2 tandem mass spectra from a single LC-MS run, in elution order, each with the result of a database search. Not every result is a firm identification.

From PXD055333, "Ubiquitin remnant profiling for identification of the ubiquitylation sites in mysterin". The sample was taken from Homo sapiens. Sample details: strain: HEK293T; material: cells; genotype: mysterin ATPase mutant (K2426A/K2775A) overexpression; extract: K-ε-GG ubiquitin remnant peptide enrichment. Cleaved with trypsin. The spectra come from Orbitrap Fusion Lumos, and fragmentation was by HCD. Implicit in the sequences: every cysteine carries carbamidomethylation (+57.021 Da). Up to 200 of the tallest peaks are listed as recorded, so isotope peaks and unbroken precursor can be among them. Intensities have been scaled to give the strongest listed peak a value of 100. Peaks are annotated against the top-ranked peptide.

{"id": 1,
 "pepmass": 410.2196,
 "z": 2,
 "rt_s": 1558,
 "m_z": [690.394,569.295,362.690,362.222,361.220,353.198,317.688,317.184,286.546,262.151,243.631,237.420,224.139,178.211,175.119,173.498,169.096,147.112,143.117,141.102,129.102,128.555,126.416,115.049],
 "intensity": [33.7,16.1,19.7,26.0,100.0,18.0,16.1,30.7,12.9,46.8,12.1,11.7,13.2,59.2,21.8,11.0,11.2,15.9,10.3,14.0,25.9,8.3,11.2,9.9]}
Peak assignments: no ion series assigned
Best hit: unknown

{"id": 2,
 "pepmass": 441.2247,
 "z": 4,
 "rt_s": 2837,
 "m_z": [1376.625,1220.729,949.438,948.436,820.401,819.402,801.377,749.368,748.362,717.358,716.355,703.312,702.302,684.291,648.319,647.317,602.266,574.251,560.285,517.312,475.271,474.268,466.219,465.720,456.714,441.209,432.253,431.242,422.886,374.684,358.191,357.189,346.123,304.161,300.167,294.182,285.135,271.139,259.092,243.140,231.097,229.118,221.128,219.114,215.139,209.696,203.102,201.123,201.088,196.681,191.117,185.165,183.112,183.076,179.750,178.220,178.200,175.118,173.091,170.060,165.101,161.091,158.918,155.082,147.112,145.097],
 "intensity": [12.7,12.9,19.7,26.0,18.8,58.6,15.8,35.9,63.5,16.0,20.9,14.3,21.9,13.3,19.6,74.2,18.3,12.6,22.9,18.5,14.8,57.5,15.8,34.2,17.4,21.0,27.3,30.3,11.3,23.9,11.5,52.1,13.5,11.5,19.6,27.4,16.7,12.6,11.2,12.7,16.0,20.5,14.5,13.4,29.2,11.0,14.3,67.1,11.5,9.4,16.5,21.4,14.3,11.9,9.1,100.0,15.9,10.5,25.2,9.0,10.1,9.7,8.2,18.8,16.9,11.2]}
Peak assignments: no ion series assigned
Best hit: not identified